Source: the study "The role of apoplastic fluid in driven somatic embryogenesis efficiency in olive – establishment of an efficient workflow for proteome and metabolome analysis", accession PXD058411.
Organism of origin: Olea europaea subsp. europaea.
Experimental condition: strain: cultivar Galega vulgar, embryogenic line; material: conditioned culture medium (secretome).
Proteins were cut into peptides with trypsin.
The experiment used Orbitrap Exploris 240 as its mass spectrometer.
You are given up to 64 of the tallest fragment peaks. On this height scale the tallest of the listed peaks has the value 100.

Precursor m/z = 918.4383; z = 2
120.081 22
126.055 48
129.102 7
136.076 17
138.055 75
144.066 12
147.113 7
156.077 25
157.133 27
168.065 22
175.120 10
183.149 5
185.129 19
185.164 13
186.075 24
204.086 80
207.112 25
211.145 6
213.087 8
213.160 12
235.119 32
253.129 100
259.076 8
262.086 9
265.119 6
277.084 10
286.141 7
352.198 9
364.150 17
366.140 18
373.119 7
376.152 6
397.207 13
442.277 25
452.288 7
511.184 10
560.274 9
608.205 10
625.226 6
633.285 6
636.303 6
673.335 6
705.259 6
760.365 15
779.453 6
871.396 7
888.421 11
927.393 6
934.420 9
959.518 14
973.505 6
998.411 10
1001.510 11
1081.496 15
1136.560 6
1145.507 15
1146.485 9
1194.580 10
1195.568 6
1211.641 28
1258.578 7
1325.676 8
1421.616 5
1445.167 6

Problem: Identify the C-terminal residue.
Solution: Lysine, written K.

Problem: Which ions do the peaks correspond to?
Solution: 147.113 y1, 633.285 y5, 927.393 y7, 998.411 y8, 1145.507 y9, 1258.578 y10, 185.129 b2, 129.102 y1-H2O, 1081.496 y9-CH4SO, 1194.580 y10-CH4SO, 397.207 b4-H2O, 560.274 b5-H2O, 157.133 a2, 120.081 imm F, 136.076 imm Y

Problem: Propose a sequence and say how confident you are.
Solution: AIETYIFAM[+15.9949]FDENQK 90%

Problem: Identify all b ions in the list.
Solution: b2.

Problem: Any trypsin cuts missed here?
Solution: No site was missed.

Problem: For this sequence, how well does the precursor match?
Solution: The m/z should be 918.4297 in theory, so the error is +9.4 ppm.